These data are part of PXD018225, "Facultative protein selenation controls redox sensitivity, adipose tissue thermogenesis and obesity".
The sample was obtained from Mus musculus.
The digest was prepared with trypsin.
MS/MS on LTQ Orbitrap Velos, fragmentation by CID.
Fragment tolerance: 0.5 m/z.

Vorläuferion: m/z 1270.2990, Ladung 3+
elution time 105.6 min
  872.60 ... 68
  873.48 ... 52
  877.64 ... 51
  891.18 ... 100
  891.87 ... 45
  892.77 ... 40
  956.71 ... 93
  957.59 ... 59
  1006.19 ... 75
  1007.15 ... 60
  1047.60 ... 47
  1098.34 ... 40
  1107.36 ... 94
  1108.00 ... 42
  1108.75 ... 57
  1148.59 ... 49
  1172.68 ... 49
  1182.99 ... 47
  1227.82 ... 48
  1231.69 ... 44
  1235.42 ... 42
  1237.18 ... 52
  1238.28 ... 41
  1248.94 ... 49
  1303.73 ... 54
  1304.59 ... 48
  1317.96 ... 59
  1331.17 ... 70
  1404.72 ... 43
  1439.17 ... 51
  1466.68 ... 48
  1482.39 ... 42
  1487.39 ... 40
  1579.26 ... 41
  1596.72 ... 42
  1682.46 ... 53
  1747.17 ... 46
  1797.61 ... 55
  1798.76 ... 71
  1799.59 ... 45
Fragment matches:
y12+	1303.73
y13+ +Y	1466.68
y16+ +SDE	1797.61
b4+	872.60
b6+ +EF	1148.59
b11++	891.18
b12++ +M	956.71
b13++ +V	1006.19
b15++ +SD	1107.36
b18++ +EYE	1317.96
y12+ isotope	1304.59
y16+ isotope	1798.76
Peptide: [+229.1629]-AK[+229.1629]VDEFPLC[+125.0477]GHMVSDEYEQLSSEALEAAR via the M+1 peak, probability 0.80; else [+229.1629]-AK[+229.1629]VDEFPLC[+125.0477]GHMVSDEYEQ[+0.9840]LSSEALEAAR, probability 0.05
Deamidation and a 13C precursor both add about 1 Da.
Observed mass: 3807.875 Da (M+1 peak)